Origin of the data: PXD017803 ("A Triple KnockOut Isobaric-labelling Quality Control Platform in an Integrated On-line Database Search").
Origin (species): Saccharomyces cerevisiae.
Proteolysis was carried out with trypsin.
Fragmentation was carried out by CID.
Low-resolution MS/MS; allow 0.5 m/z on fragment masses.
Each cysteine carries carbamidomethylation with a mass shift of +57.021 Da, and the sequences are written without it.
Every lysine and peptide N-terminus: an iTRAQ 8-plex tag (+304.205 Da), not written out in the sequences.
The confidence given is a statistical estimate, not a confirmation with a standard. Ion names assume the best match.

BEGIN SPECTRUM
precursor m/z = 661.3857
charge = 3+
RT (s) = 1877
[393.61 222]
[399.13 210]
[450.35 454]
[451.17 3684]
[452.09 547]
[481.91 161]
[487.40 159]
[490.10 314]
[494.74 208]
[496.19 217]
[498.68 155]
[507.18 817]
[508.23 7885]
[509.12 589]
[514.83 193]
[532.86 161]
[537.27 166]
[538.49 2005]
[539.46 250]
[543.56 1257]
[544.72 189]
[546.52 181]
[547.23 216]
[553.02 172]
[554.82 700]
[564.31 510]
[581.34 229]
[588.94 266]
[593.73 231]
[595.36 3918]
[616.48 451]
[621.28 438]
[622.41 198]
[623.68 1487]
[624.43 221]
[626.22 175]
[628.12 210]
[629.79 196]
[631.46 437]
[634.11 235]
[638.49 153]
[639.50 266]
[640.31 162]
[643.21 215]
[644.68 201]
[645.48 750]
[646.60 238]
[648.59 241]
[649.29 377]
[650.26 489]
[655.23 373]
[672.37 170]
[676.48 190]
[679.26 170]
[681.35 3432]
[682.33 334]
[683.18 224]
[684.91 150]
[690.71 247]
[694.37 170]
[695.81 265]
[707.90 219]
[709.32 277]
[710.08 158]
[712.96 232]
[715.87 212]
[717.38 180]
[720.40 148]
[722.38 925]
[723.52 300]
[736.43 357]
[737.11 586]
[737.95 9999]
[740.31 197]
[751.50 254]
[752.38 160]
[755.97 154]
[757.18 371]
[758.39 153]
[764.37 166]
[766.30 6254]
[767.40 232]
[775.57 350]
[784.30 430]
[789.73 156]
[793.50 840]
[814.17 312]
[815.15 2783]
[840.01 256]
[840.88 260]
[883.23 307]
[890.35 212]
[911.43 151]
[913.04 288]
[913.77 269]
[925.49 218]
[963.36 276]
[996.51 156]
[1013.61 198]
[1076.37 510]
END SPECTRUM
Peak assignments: y1 at 451.17, y2 at 508.23, y3 at 621.28, y5 at 793.50, y10^2 at 695.81, b6 at 963.36, b7 at 1076.37, b7^2 at 538.49, b8^2 at 595.36, b9^2 at 623.68, b10^2 at 681.35, b11^2 at 737.95, b12^2 at 766.30, y1+i at 452.09, y2+i at 509.12, y3+i at 622.41
Proposed sequence: STVQNEILGDLGK
Probability correct: 0.99
Modifications: only the fixed ones; Mass error: +2.4 ppm; Matched intensity: 62%; Bond coverage: 8 of 12; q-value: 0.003; Protein match: Fatty acid synthase subunit alpha (FAS2, P19097); Residues: 180-192; Species: Saccharomyces cerevisiae; Order not shown by the fragments: S1-V3, Q4-E6